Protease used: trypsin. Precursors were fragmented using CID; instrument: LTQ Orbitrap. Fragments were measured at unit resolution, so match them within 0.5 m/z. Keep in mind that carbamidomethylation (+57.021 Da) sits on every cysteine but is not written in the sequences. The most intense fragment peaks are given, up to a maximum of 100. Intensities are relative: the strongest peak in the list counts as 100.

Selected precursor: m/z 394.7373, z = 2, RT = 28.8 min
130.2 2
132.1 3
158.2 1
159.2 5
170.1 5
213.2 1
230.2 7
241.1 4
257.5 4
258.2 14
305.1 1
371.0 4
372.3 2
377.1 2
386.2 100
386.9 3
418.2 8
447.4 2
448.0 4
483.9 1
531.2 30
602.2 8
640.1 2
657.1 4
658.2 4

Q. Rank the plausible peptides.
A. WAIITGK [high, 98%]

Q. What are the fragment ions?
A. a2 230.2 | b2 258.2 | b3 371.0 | y4 418.2 | y5 531.2 | y6 602.2

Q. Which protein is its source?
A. 6-phospho-beta-glucosidase (C8U37_104112, A0A2T5INR2), residues 42 to 48.